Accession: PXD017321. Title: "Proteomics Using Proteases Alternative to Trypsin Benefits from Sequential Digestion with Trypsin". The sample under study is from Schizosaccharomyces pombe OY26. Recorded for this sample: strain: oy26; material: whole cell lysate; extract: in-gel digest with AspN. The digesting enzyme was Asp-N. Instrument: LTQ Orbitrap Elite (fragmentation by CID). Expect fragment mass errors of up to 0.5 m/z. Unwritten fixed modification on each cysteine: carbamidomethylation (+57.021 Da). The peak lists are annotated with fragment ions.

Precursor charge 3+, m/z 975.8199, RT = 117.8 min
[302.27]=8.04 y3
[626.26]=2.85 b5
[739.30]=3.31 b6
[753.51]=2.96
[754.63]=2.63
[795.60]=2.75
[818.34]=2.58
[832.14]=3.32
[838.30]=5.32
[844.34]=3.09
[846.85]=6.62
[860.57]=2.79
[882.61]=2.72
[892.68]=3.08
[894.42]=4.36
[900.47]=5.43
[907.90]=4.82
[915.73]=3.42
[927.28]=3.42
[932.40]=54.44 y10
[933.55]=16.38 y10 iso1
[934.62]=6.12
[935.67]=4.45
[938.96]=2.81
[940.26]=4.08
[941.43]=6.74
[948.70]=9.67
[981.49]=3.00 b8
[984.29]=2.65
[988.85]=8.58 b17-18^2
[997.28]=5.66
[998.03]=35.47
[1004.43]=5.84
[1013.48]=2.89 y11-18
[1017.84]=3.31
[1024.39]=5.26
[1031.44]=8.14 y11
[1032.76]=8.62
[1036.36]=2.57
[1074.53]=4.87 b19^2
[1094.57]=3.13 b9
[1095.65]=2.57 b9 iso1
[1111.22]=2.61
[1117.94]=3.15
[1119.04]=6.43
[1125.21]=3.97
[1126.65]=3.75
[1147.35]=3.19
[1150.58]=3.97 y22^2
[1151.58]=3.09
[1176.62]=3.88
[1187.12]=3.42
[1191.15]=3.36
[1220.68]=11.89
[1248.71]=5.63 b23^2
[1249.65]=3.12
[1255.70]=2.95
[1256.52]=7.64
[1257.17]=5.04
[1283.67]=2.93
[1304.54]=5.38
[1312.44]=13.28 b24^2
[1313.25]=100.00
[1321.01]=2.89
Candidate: DEFYAIELLKRSGICVVPGSGFGQPEG
Probability correct: 90%
Close rivals: none in contention
Formula: C131H201N33O41S
Calculated mass: 2924.4378 Da
Precursor error: +0.0 ppm
Backbone bonds with an ion: 9 of 26
From protein: Putative alanine aminotransferase (alt1, Q10334)
Position in protein: 433-459
Organism: Schizosaccharomyces pombe